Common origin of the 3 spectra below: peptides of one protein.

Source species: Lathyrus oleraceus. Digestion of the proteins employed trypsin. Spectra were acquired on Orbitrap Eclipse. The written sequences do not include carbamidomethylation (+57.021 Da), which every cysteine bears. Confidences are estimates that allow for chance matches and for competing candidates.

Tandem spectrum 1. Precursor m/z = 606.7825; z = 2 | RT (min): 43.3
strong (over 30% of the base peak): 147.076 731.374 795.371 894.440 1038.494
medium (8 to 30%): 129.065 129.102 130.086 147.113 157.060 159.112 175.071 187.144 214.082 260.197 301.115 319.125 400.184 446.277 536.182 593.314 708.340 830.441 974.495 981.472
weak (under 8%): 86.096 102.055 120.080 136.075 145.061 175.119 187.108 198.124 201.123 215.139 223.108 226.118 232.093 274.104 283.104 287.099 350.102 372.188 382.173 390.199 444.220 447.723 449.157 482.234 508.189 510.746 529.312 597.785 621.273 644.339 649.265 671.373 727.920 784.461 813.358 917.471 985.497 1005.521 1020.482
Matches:
- SSGSVSDM[+15.9949]WIK, 99%
Fragment assignments: 86.096: Imm-L/I; 129.102: y1-18; 130.086: y1-17; 145.061: int. SG; 147.076: a2; 147.113: y1; 157.060: b2-18; 159.112: int. SV-28; 175.071: b2; 187.108: int. SV; 214.082: b3-18; 232.093: b3; 260.197: y2; 301.115: b4-18; 319.125: b4; 350.102: int. SDM[+15.9949]; 400.184: b5-18; 446.277: y3; 447.723: y7^2; 482.234: y8-18^2; 510.746: y9-18^2; 529.312: y4-64; 536.182: int. SDM[+15.9949]W; 593.314: y4; 644.339: y5-64; 708.340: y5; 731.374: y6-64; 795.371: y6; 830.441: y7-64; 894.440: y7; 917.471: y8-64; 974.495: y9-64; 981.472: y8; 1020.482: y9-18; 1038.494: y9

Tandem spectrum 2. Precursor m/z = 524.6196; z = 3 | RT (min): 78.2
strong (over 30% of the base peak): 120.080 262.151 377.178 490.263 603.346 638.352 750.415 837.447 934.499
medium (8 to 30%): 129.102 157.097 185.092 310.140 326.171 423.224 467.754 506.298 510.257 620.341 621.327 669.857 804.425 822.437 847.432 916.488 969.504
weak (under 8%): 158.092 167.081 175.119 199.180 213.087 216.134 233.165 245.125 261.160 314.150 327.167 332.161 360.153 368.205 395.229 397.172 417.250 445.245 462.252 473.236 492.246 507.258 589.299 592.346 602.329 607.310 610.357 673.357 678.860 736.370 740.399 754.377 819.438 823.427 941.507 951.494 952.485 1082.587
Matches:
- KSPPDLPSFLLDSR, 99%
Fragment assignments: 120.080: Imm-F; 157.097: b3^2; 158.092: y1-17; 167.081: int. SP-18; 175.119: y1; 185.092: int. SP; 213.087: int. PD; 216.134: b2; 233.165: int. FL-28; 245.125: y2-17; 261.160: int. FL; 262.151: y2; 310.140: int. PPD; 314.150: int. PSF-18; 326.171: int. PDL; 332.161: int. PSF; 360.153: y3-17; 368.205: b7^2; 377.178: y3; 397.172: int. SPPD; 423.224: int. PPDL; 445.245: int. LPSF; 467.754: y8^2; 473.236: y4-17; 490.263: y4; 507.258: b5-18; 510.257: int. PDLPS; 603.346: y5; 607.310: int. PPDLPS; 610.357: a6; 620.341: b6-18; 621.327: b6-17; 638.352: b6; 669.857: y12-18^2; 673.357: int. PSFLLD; 678.860: y12^2; 750.415: y6; 804.425: b8-18; 819.438: y7-18; 822.437: b8; 837.447: y7; 916.488: y8-18; 934.499: y8; 941.507: a9; 951.494: b9-18; 952.485: b9-17; 969.504: b9; 1082.587: b10

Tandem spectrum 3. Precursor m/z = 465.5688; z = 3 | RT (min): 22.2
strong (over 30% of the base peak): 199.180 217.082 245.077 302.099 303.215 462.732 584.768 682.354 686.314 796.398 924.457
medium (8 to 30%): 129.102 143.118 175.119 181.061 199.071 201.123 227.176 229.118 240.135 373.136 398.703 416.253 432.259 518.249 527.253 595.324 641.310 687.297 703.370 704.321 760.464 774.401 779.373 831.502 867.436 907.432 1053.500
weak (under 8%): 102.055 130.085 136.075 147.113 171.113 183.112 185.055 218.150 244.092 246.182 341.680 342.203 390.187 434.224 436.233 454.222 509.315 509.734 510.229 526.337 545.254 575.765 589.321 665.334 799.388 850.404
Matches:
- ILDEGANSYEKR, 99%
Fragment assignments: 102.055: Imm-E; 136.075: Imm-Y; 175.119: y1; 199.180: a2; 201.123: int. LD-28; 217.082: int. DE-28; 227.176: b2; 229.118: int. LD; 245.077: int. DE; 302.099: int. DEG; 303.215: y2; 341.680: y5^2; 342.203: b3; 373.136: int. DEGA; 390.187: y6-17^2; 398.703: y6^2; 432.259: y3; 434.224: y7^2; 454.222: y8-17^2; 462.732: y8^2; 518.249: y9-18^2; 527.253: y9^2; 575.765: y10-18^2; 584.768: y10^2; 595.324: y4; 641.310: y11^2; 665.334: y5-17; 682.354: y5; 779.373: y6-17; 796.398: y6; 850.404: y7-17; 867.436: y7; 907.432: y8-17; 924.457: y8; 1053.500: y9
Probable co-eluting peptide: QKVVAPANEELAK/3 at m/z 466.27, with 147.113: y1; 218.150: y2; 526.337: b5; 589.321: y5; 703.370: y6; 774.401: y7

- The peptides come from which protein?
  ATP-dependent Clp protease proteolytic subunit (KIW84_065795, A0A9D5AAQ2, Pisum sativum).

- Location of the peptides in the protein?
  KSPPDLPSFLLDSR (147-160), SSGSVSDMWIK (271-281), ILDEGANSYEKR (331-342).

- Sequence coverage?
  10% of the sequence (37 out of 368 residues).